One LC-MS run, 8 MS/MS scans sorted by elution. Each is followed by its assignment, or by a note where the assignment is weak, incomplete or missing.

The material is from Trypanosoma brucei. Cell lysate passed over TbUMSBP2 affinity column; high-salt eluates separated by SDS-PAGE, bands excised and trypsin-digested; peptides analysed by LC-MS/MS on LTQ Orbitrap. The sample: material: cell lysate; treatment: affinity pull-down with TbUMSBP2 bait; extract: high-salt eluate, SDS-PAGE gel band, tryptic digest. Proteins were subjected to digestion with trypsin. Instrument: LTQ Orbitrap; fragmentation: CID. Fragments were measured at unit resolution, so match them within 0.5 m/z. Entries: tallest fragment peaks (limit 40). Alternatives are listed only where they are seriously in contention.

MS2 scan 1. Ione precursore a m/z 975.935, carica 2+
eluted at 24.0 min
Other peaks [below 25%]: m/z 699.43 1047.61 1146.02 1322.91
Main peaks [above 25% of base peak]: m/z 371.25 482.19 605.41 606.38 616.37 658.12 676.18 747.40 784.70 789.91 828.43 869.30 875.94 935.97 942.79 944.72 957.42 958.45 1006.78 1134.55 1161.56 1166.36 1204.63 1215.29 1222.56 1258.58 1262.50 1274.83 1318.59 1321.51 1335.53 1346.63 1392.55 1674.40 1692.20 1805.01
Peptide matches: {"AEC(+57.02)ALAC(+71.04)GDNQAASEELK": "toss-up, 40%"}
Fragment annotation: 605.41: y5; 606.38: y5 M+1; 616.37: b6; 676.18: y6; 747.40: y7; 875.94: y16^2; 1161.56: y11; 1204.63: b11; 1318.59: y12-17 or a13; 1335.53: y12; 1346.63: b13; 1805.01: b17

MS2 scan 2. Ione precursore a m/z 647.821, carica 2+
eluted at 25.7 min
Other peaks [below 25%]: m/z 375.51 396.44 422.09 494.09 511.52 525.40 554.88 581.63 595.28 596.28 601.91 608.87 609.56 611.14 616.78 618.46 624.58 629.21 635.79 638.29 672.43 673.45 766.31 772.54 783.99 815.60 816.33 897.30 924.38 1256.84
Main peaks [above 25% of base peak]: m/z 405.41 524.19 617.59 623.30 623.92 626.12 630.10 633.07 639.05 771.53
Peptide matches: {"SVSPDVPVSTIR and a calcium ion in place of two protons (+37.947 Da), position not fixed by the fragments": "toss-up, 40%"}
Fragment annotation: 511.52: y9^2; 524.19: b5; 554.88: y10^2; 595.28: a6 or y11-18^2; 623.30: b6; 639.05: prec-18^2; 672.43: y6; 673.45: y6 M+1; 771.53: y7; 772.54: y7 M+1; 924.38: y8

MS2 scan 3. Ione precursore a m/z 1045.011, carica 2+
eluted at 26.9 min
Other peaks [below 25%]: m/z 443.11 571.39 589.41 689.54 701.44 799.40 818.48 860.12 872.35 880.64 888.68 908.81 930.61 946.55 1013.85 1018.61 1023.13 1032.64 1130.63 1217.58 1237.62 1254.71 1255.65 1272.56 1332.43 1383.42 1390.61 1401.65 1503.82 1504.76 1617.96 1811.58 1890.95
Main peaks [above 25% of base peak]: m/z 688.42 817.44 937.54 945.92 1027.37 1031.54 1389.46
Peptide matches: {"VVN(+0.98)GTNNGDSVTLEVEQAGGK": "likely, 70%", "VVNGTNN(+0.98)GDSVTLEVEQAGGK": "long shot, 20%"}
The site of the modification is ambiguous.
Fragment annotation, taking the likeliest candidate: 443.11: y5-17; 571.39: y6-18; 589.41: y6; 688.42: y7; 689.54: y7 M+1; 799.40: y8-18; 817.44: y8; 818.48: y8 M+1; 860.12: y17^2; 872.35: b9; 888.68: y18^2; 930.61: y9; 945.92: y19^2; 1031.54: y10; 1032.64: y10 M+1; 1130.63: y11; 1217.58: y12; 1254.71: b13-18; 1255.65: b13-17; 1272.56: b13; 1332.43: y13; 1389.46: y14; 1390.61: y14 M+1; 1401.65: b14; 1503.82: y15; 1617.96: y16; 1890.95: y19

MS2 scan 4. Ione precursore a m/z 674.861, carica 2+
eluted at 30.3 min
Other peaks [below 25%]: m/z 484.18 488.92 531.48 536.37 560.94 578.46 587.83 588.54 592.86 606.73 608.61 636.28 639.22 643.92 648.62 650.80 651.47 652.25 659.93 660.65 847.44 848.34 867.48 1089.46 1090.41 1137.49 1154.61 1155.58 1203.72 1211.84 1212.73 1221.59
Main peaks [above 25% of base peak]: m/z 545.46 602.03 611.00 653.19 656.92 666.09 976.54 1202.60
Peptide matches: {"HGSSLLTEELIK plus a sodium ion in place of a proton (+21.982 Da), site not determined": "very likely, 90%"}
Fragment annotation: 488.92: b9^2; 545.46: b10^2; 592.86: b11-18^2; 602.03: b11^2; 636.28: y5-17; 653.19: y5; 666.09: prec-18^2; 847.44: b8; 848.34: b8 M+1; 867.48: y7; 976.54: b9; 1089.46: b10; 1090.41: b10 M+1; 1154.61: y10; 1202.60: b11; 1203.72: b11 M+1; 1211.84: y11; 1212.73: y11 M+1

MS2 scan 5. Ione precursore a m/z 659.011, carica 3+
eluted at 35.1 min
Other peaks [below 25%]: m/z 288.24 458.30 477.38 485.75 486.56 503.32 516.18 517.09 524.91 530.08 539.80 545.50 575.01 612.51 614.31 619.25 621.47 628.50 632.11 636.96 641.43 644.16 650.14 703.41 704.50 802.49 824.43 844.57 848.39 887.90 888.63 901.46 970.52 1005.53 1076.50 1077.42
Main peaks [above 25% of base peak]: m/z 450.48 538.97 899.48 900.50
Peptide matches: {"VTKE(+14.02)PLC(+57.02)YAPVWNDLR": "toss-up, 60%", "VTK(+14.02)EPLC(+57.02)YAPVWNDLR": "long shot, 15%"}
The site of the modification is ambiguous.
Fragment annotation, taking the likeliest candidate: 288.24: y2; 450.48: y7^2; 485.75: y8^2; 503.32: b8^2; 517.09: y4; 530.08: b9-18^2 or b9-17^2; 538.97: b9^2; 636.96: b11^2; 703.41: y5; 704.50: y5 M+1; 802.49: y6; 844.57: b14^2; 887.90: y14^2; 899.48: y7; 900.50: y7 M+1; 970.52: y8; 1005.53: b8; 1076.50: b9; 1077.42: b9 M+1

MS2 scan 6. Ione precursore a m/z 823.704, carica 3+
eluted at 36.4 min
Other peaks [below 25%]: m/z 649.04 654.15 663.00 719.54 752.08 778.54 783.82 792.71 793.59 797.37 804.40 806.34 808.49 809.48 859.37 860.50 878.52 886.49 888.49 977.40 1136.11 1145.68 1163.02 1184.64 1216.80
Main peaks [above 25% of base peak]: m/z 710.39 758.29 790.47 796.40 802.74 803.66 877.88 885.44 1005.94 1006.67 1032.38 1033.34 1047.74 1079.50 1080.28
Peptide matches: none found

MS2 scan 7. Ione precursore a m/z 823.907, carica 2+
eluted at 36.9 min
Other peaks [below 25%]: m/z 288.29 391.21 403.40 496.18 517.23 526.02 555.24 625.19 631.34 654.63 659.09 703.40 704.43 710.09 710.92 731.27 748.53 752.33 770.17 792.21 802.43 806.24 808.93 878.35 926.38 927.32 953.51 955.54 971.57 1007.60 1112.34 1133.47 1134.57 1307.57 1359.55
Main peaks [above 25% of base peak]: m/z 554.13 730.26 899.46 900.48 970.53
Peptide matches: {"EPLC(+71.04)YAPVWNDLR": "very likely, 90%"}
PTMs: propionamide on C4
Theoretical neutral mass: 1645.7923 Da
Fragment annotation: 288.29: y2; 403.40: y3; 496.18: b4-18; 517.23: y4; 703.40: y5; 704.43: y5 M+1; 710.92: y11^2; 730.26: b6-18; 731.27: b6-18 M+1; 748.53: b6; 802.43: y6; 899.46: y7; 900.48: y7 M+1; 926.38: b8-18; 953.51: y8-17; 970.53: y8; 971.57: y8 M+1; 1133.47: y9; 1134.57: y9 M+1; 1307.57: y10; 1359.55: b11

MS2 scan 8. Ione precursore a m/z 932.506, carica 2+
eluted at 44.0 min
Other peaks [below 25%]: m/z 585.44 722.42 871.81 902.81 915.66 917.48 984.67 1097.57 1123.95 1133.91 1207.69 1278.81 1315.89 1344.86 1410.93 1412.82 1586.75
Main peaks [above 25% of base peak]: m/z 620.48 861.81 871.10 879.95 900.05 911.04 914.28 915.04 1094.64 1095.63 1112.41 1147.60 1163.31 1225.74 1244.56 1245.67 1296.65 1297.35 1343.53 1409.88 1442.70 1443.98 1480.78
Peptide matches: {"AALQAIALQLNDVVGSMK, carrying a sodium ion in place of a proton (+21.982 Da) at an undetermined site": "very likely, 90%"}
Fragment annotation: 620.48: y6; 861.81: y16^2; 871.10: y8; 984.67: y9; 1112.41: y10; 1207.69: y11-18; 1225.74: y11; 1244.56: b12; 1245.67: b12 M+1; 1296.65: y12; 1343.53: b13; 1409.88: y13; 1410.93: y13 M+1; 1442.70: b14; 1480.78: y14; 1586.75: b16